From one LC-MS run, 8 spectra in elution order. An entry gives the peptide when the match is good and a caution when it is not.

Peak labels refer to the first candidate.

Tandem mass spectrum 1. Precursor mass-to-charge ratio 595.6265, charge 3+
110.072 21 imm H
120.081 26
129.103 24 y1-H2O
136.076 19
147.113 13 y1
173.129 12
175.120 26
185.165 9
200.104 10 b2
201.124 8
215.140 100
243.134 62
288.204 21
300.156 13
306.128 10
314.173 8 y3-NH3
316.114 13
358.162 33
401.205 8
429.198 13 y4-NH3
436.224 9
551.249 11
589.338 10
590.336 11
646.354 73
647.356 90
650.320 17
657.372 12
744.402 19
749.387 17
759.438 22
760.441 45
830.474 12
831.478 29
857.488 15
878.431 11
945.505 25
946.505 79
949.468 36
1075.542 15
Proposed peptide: AQELISM[+15.9949]GAHWVDSPK - 0.60

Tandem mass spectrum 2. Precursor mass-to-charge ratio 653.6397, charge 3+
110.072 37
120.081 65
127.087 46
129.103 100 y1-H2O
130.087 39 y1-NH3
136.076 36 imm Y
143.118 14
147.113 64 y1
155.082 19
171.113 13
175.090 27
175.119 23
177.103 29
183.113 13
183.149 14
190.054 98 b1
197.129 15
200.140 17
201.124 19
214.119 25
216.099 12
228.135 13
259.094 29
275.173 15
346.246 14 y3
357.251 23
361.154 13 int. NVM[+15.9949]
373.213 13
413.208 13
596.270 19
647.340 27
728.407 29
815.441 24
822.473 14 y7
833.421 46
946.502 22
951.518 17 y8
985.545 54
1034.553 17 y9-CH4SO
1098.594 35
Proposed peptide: [+42.0106]-M[+15.9949]EEVTNVM[+15.9949]EYEAIAKK - 0.90

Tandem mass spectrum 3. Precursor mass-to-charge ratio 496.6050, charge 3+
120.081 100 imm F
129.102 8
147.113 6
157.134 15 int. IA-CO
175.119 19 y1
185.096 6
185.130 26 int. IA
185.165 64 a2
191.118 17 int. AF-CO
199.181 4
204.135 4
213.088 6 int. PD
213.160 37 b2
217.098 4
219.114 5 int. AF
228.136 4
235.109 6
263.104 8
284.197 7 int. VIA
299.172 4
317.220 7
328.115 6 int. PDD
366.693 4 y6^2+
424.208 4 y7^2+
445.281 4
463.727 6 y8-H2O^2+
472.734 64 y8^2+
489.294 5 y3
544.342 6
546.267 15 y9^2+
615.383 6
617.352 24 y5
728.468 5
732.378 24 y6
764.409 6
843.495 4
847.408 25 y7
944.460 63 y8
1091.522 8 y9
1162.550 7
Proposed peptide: IVIAFPDDGAWKR - 0.99
Probable co-eluting peptide: FDLAVQLGK [z=2] - y1 147.11, y2 204.14, b2 263.10, y3 317.22, y4 445.28, y5 544.34, y6 615.38, y7 728.47, y8 843.50

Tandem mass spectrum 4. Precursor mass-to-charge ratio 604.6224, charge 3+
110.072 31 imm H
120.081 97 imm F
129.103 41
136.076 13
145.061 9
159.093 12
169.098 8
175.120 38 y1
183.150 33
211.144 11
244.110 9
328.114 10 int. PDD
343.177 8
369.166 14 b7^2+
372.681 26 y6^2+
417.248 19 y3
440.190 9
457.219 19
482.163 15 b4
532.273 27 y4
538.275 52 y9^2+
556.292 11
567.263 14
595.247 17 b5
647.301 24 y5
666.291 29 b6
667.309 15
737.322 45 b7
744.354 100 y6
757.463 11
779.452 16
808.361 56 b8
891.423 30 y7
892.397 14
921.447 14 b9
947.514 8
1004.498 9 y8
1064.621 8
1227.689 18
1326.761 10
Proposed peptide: HNDDIAAALFPDDLER - 0.99

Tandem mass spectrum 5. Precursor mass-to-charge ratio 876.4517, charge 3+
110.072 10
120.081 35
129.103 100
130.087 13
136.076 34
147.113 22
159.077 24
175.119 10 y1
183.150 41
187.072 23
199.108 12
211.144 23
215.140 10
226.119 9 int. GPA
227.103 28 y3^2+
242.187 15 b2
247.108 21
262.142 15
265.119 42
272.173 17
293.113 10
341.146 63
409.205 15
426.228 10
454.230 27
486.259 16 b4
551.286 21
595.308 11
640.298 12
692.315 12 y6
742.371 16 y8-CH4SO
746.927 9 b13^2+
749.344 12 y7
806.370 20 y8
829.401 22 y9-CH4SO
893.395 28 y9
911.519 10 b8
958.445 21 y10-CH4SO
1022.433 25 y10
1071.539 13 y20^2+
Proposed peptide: IKEDPSLKPILEEIESGGPAAM[+15.9949]MR - 0.45; alternatively IKEDPSLKPILEEIESGGPAAMM[+15.9949]R - 0.45

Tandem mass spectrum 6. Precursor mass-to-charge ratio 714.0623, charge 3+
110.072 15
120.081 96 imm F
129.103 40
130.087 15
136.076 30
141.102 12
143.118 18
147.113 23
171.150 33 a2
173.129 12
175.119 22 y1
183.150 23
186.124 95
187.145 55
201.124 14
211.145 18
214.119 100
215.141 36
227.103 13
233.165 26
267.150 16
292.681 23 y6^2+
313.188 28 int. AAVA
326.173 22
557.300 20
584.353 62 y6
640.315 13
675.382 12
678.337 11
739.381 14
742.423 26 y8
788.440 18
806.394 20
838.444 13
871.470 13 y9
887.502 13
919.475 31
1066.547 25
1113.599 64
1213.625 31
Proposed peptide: VVPLFEKLDDLESAPAAVAR - 0.60

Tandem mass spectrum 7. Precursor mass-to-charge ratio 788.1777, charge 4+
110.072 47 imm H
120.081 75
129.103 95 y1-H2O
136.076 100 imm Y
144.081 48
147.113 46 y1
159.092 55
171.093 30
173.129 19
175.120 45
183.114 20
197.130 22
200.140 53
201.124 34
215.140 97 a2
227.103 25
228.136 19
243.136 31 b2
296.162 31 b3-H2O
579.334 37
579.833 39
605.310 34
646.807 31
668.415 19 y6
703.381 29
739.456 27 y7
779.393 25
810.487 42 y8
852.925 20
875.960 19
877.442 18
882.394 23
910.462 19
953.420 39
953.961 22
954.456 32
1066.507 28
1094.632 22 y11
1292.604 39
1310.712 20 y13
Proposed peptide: EIAAELQAKPDLIIGNYSEGNLAASLLAHK - 0.60

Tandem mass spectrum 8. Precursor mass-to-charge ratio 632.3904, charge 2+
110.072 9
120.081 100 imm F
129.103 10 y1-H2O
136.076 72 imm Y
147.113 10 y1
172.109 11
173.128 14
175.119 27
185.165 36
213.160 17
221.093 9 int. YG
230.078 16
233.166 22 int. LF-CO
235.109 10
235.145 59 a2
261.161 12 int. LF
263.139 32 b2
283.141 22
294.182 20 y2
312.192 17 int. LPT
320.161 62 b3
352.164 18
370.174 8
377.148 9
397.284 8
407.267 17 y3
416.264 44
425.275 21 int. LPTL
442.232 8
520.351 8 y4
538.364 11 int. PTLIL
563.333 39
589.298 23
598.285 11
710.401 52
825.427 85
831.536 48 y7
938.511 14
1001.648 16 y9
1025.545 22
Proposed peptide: VYGLPTLILFK - 0.99
Probable co-eluting peptide: IVDNFPGQSIDFFGALR [z=3] - y1 175.12, b2 213.16, y4 416.26, b4 442.23, y5 563.33, b5 589.30, y6 710.40, y7 825.43, y8 938.51, y9 1025.55

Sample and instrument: enzyme=trypsin. Spectra were acquired by HCD fragmentation.